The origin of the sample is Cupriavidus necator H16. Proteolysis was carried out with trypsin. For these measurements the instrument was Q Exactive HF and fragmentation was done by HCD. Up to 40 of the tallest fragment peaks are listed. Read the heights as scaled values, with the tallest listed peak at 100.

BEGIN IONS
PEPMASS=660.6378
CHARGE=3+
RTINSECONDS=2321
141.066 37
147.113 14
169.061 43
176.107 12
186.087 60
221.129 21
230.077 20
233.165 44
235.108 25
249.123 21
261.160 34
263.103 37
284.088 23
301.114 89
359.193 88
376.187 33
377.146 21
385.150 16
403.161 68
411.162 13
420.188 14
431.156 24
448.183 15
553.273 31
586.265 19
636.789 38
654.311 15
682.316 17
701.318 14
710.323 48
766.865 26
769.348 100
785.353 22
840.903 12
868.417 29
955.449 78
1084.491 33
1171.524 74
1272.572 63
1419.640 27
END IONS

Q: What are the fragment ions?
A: y_1 +K 147.113; y_3 +PD 359.193; y_5 +GH 553.273; y_6 +E 682.316; y_7 +S 769.348; y_8 +V 868.417; y_9 +S 955.449; y_10 +E 1084.491; y_11 +S 1171.524; y_11^2 586.265; y_12 +T 1272.572; y_12^2 636.789; y_13 +F 1419.640; y_13^2 710.323; y_14^2 +L 766.865; b_2 +AN 186.087; b_3 +D 301.114; b_4 +F 448.183; y_13-H2O^2 701.318; b_2-NH3 169.061; b_3-NH3 284.088; b_4-NH3 431.156; a_4 420.188; internal-FT-CO 221.129; internal-ND 230.077; internal-FL-CO 233.165; internal-DF-CO 235.108; internal-FT 249.123; internal-FL 261.160; internal-DF 263.103; internal-DFL 376.187; internal-NDF 377.146; internal-SEGH 411.162

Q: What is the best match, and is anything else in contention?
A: ANDFLFTSESVSEGHPDK - 99%

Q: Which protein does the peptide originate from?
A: S-adenosylmethionine synthase (metK, Q0KF39), residues 2 to 19.